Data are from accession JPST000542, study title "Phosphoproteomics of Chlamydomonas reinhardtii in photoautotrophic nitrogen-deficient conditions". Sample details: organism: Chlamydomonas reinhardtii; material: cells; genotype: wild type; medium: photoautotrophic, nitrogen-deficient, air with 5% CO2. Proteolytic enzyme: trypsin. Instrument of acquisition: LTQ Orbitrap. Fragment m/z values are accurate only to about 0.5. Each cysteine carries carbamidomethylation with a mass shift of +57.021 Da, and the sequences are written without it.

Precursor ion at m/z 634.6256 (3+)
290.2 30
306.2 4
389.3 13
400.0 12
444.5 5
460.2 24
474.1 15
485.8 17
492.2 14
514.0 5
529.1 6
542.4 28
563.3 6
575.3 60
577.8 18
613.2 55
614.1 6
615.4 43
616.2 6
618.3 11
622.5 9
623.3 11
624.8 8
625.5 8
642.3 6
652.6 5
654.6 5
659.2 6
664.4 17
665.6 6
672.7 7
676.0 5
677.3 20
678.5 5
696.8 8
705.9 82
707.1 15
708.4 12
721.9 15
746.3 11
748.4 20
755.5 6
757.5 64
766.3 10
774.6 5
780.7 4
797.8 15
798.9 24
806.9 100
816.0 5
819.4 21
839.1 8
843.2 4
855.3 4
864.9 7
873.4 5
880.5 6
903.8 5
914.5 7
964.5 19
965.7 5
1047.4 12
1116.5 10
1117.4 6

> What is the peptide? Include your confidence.
AAYSVGQAALDS(+79.97)LDAVDR (confidence 0.99)

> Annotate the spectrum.
290.2 (y2), 306.2 (b3), 389.3 (y3), 460.2 (y4), 485.8 (y8++), 492.2 (b5), 529.1 (y10-H3PO4++), 542.4 (y9++), 575.3 (y5), 577.8 (y10++), 613.2 (y11++), 615.4 (b13-H3PO4++), 659.2 (b7-H2O), 664.4 (b13++), 672.7 (b14-H3PO4++), 677.3 (b7 or y12++), 705.9 (y13++), 708.4 (b15-H3PO4++), 721.9 (b14++), 748.4 (b8), 755.5 (y14++), 757.5 (b15++), 797.8 (b16-H2O++), 798.9 (y15++), 806.9 (b16++), 819.4 (b9), 855.3 (y7), 880.5 (y16++), 914.5 (b10-H2O), 1047.4 (b11), 1116.5 (b12-H3PO4), 1117.4 (b12-H3PO4 isotope)

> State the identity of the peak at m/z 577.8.
m/z 577.8, ion y10++, the last 10 residues (ALDSLDAVDR), charge 2+.

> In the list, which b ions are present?
b3, b5, b8, b9, b11, b13, b14, b15 and b16.

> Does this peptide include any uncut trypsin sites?
No, none.

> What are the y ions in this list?
y2, y3, y4, y5, y7, y8, y9, y10, y11, y13, y14, y15 and y16.